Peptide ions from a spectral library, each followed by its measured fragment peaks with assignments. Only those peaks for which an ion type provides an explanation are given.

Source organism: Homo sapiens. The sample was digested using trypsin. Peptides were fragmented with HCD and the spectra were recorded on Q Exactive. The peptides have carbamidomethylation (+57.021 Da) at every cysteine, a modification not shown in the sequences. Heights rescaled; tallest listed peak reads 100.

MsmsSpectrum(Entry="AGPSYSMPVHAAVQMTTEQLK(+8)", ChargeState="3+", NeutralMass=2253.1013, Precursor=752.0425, peakList=[(101.071, 37, "a2"), (102.055, 19, "immonium E"), (110.072, 100, "immonium H"), (127.087, 29, "int. GP-28"), (136.076, 80, "immonium Y"), (137.116, 31, "y1-18"), (155.082, 17, "int. GP"), (155.127, 30, "y1"), (157.097, 39, "int. PS-28"), (167.081, 24, "int. PS-18"), (185.092, 39, "int. PS"), (224.102, 19, "int. GPS-18"), (242.114, 17, "int. GPS"), (268.211, 23, "y2"), (295.139, 19, "b4-18"), (682.858, 37, "y12(2+)"), (727.412, 29, "y6"), (780.917, 35, "y14(2+)"), (858.445, 26, "y7"), (971.483, 21, "y17(2+)"), (986.508, 20, "y8"), (1014.990, 19, "y18(2+)"), (1085.566, 20, "y9"), (1156.613, 31, "y10"), (1227.648, 28, "y11")])
Match probability: 99%

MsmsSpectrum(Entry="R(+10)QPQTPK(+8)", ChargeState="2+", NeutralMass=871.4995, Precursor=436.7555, peakList=[(101.072, 16, "immonium Q"), (137.116, 93, "y1-18"), (155.127, 48, "y1"), (234.170, 22, "y2-18"), (252.179, 100, "y2"), (295.174, 16, "b2"), (428.244, 8, "precursor-17(2+)"), (520.285, 22, "b4"), (593.339, 32, "a5"), (603.325, 6, "b5-18"), (621.332, 29, "b5")])
Match probability: 99%

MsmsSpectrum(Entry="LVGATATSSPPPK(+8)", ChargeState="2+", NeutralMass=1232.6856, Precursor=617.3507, peakList=[(137.116, 10, "y1-18"), (185.165, 100, "a2"), (213.159, 32, "b2"), (252.178, 12, "y2"), (270.180, 24, "b3"), (349.232, 28, "y3"), (446.285, 79, "y4"), (533.317, 8, "y5"), (721.393, 8, "y7"), (792.434, 11, "y8"), (893.480, 19, "y9"), (1021.536, 39, "y11")])
Match probability: 99%